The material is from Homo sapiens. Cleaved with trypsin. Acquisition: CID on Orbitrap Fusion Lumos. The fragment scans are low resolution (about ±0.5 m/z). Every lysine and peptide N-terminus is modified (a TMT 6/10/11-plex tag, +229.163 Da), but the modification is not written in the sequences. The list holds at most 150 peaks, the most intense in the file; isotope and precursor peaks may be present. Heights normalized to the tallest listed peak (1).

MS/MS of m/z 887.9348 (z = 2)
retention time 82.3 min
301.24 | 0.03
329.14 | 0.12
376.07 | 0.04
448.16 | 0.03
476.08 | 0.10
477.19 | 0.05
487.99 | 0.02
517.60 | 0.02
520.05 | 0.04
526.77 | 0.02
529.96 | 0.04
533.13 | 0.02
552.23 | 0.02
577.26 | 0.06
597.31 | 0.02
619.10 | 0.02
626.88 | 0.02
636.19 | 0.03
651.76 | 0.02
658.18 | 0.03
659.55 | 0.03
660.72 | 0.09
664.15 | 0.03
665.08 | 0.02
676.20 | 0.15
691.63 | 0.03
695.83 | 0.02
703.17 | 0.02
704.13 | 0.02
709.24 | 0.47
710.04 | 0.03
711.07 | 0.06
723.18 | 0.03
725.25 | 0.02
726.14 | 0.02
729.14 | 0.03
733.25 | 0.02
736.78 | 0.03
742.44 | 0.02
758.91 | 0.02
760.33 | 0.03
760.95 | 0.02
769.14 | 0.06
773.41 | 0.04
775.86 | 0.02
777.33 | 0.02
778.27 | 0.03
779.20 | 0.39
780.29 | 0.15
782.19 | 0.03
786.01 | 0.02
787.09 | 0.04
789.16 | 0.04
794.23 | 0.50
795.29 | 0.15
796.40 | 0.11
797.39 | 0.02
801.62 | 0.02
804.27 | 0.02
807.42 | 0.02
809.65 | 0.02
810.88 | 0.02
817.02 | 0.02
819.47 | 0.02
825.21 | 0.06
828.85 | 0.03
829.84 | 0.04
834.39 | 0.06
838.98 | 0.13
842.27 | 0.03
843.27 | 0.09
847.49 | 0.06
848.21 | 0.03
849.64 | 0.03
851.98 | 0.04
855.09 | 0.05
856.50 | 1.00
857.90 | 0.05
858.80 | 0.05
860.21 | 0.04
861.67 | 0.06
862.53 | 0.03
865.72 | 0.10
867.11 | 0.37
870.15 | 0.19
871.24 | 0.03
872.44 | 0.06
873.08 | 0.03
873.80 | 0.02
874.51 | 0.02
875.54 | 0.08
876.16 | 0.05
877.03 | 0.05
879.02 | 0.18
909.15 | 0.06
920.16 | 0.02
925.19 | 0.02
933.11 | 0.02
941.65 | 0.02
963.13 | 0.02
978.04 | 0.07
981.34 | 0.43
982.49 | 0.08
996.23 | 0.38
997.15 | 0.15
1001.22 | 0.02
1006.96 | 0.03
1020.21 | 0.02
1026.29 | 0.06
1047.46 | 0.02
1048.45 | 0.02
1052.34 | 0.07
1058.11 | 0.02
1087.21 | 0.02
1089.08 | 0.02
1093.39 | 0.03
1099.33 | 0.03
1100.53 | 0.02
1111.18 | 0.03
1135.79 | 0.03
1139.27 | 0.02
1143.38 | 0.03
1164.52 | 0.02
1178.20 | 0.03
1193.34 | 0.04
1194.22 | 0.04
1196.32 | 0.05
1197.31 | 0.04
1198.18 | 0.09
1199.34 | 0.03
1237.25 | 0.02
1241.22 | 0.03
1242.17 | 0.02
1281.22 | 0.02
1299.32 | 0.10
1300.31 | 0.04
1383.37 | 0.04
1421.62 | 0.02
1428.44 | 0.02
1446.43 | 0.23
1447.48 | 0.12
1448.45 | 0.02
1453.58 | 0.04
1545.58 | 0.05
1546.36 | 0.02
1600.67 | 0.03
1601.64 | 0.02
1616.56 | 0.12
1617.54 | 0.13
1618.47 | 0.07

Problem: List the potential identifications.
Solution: {"VFTSDSDASGWAFR": 0.99}

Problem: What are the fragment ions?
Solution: y7+ at 794.23, b7+ at 981.34, b5+ at 779.20, y9+ at 996.23, y13+ at 1446.43, p-H2O++ at 879.02, y9+ M+1 at 997.15, b5+ M+1 at 780.29, y7+ M+1 at 795.29, y13+ M+1 at 1447.48, b1+ at 329.14, y12+ at 1299.32, b2+ at 476.08, y11+ at 1198.18, b7+ M+1 at 982.49, b8+ at 1052.34, y8+ at 909.15, b3+ at 577.26, b10+ at 1196.32, y12+ M+1 at 1300.31, b10+ M+1 at 1197.31, b12+ at 1453.58, y11+ M+1 at 1199.34, b13+ at 1600.67, b6-H2O+ at 848.21, y6+ at 723.18, b4+ at 664.15, a2+ at 448.16, b9+ at 1139.27, y5-NH3+ at 619.10, y13-H2O+ at 1428.44, b13+ M+1 at 1601.64

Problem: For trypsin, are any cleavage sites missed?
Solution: Zero missed sites.

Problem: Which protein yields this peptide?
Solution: Zinc finger CCCH domain-containing protein 7B (ZC3H7B, Q9UGR2), residues 870 to 883.

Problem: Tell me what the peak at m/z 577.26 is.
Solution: Identity of m/z 577.26: b3+ - the first 3 residues (VFT), charge 1+.

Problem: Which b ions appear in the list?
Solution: b1, b2, b3, b4, b5, b7, b8, b9, b10, b12 and b13.